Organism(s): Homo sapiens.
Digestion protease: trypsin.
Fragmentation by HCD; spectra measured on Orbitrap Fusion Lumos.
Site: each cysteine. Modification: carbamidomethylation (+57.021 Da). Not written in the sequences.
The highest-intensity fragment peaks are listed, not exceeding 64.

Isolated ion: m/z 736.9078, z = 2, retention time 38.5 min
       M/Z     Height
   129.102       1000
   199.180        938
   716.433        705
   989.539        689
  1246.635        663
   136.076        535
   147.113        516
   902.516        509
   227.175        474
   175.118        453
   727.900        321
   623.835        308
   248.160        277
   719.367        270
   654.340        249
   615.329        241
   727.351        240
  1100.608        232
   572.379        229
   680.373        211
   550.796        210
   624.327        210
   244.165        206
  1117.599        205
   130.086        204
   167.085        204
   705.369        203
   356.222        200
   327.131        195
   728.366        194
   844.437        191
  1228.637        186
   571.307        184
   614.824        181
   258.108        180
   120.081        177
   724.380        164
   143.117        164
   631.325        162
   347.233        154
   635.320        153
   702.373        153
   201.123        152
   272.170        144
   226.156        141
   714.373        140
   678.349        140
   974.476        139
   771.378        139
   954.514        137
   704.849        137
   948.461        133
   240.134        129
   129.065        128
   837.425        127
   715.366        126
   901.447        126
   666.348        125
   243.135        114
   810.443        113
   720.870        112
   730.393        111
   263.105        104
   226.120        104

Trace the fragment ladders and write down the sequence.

The precursor at m/z 736.9078, charge 2+, has a neutral mass of 1471.801 Da.

The y series goes from the C-terminus, and its starting value is water plus a proton (19.018):
y1 147.113: +128.095 = K
y2 248.160: +101.047 = T
y3 347.233: +99.073 = V
y5 572.379: +225.146 = a gap that could be K + P
y7 716.433: +144.054 = a gap that could be G + S
y8 902.516: +186.083 = W
y9 989.539: +87.023 = S
y10 1117.599: +128.060 = Q
y11 1246.635: +129.036 = E
From the final y ion to the full peptide (MH+): 226.17 = tentatively L/I + L/I

We read the b series from the N-terminus, starting from a proton (1.007):
b2 227.175: +226.168 = tentatively L/I + L/I
b3 356.222: +129.047 = E
b5 571.307: +215.085 = a gap that could be N + T, or Q + S
b? 901.447: +330.140 = residues left unassigned

Together the steps give <gap 226.168>EQSW<gap 144.054><gap 225.146>VTK, with each open stretch written as its mass.

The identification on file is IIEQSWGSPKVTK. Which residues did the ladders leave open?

Gap 226.168 -> II (226.168)
Gap 144.054 -> GS (144.053)
Gap 225.146 -> PK (225.148)
Calculated mass 1471.803 Da; observed 1471.801 Da.

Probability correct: 0.99
Fragment assignments:
- y1-18, 129.102
- a2, 199.180
- y7, 716.433
- y9, 989.539
- y11, 1246.635
- y1, 147.113
- y8, 902.516
- b2, 227.175
- parent-18^2, 727.900
- y11^2, 623.835
- y2, 248.160
- y11-18^2 13C, 615.329
- y5, 572.379
- y12^2, 680.373
- y10-17^2, 550.796
- y10, 1117.599
- y1-17, 130.086
- b3, 356.222
- y11-18, 1228.637
- b5, 571.307
- y11-18^2, 614.824
- internal-EQ, 258.108
- y3, 347.233
- internal-VT, 201.123
- internal-PK, 226.156
- b8, 901.447
- internal-IE, 243.135